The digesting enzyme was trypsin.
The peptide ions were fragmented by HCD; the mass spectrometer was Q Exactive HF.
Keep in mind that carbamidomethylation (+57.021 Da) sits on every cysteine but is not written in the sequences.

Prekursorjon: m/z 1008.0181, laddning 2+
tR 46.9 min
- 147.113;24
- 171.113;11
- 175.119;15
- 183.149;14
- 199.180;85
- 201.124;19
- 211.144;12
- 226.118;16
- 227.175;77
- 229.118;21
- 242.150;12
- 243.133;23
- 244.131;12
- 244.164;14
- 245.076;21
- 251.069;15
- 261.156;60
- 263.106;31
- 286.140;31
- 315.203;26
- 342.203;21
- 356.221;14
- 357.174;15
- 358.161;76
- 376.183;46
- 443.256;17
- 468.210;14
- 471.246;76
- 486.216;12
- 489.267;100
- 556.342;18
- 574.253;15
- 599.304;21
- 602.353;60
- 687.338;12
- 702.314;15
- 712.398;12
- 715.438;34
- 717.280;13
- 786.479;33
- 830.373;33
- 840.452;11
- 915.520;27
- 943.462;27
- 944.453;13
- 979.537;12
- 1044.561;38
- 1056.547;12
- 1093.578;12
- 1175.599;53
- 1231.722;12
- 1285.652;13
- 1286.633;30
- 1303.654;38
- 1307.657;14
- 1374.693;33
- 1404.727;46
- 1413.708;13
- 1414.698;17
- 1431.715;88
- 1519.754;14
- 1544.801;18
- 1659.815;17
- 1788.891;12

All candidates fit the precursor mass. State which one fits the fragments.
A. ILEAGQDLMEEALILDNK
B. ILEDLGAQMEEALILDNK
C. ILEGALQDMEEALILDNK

Best fit: B
Looking at matched b and y ions, we get 16 for A, 22 for B and 16 for C.

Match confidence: confident, 99%
Annotated peaks: 147.113 = y1; 261.156 = y2; 376.183 = y3; 489.267 = y4; 602.353 = y5; 715.438 = y6; 786.479 = y7; 915.520 = y8; 1044.561 = y9; 1175.599 = y10; 1303.654 = y11; 1374.693 = y12; 1431.715 = y13; 1544.801 = y14; 1659.815 = y15; 1788.891 = y16; 227.175 = b2; 356.221 = b3; 471.246 = b4; 712.398 = b7; 840.452 = b8; 1413.708 = b13; 244.131 = y2-NH3; 1285.652 = y11-H2O; 1286.633 = y11-NH3; 1414.698 = y13-NH3; 199.180 = a2; 171.113 = int LG; 201.124 = int DL-CO; 229.118 = int DL; 242.150 = int LGA; 243.133 = int LE; 245.076 = int ED; 286.140 = int DLG; 342.203 = int ILD; 358.161 = int LED